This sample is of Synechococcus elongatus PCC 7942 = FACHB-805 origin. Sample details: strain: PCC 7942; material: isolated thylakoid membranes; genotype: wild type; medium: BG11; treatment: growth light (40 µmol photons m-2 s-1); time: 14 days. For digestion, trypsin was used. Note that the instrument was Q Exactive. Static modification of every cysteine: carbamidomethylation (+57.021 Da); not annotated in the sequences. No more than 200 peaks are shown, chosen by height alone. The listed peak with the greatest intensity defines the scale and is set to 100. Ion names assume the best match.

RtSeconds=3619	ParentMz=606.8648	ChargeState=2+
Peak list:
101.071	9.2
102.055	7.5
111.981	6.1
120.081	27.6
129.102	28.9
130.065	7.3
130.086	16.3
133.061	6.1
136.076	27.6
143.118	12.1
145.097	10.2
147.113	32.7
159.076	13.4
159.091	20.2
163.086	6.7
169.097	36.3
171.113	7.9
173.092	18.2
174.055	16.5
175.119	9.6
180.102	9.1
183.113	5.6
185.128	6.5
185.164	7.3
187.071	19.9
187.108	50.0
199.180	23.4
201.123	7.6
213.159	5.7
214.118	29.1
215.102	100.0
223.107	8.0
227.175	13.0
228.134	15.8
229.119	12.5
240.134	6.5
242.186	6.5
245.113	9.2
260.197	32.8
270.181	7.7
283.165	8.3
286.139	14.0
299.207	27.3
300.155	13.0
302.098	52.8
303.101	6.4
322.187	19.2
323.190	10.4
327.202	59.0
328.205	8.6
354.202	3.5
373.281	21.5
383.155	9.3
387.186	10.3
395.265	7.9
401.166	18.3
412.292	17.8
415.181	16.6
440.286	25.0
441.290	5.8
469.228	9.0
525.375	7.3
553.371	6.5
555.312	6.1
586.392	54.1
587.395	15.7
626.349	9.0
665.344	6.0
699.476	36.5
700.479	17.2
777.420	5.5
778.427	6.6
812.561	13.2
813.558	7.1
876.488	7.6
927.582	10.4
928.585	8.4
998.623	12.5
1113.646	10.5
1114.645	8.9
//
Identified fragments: {"215.102": "b2", "327.202": "int. LGGV", "586.392": "y6", "302.098": "int. DAD", "187.108": "a2", "699.476": "y7", "260.197": "y2", "147.113": "y1", "214.118": "int. GGV", "129.102": "y1-H2O", "373.281": "y3", "401.166": "b4", "700.479": "y7 isotope", "415.181": "int. DADL", "130.086": "y1-NH3", "228.134": "int. LGG", "587.395": "y6 isotope", "286.139": "b3", "812.561": "y8", "300.155": "int. ADL", "998.623": "y10", "1113.646": "y11", "927.582": "y9", "383.155": "b4-H2O", "1114.645": "y11 isotope", "328.205": "int. LGGV isotope", "928.585": "y9 isotope", "270.181": "int. GVI", "813.558": "y8 isotope", "242.186": "y2-H2O", "303.101": "int. DAD isotope"}
Best match: VDADLLGGVIIK [99%]
Modified residues: none
Precursor error: +2.1 ppm
Share of listed intensity explained: 56%
Bond coverage: 9 of 11
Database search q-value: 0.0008
Observed mass: 1211.715 Da
Termini: one end was not made by the enzyme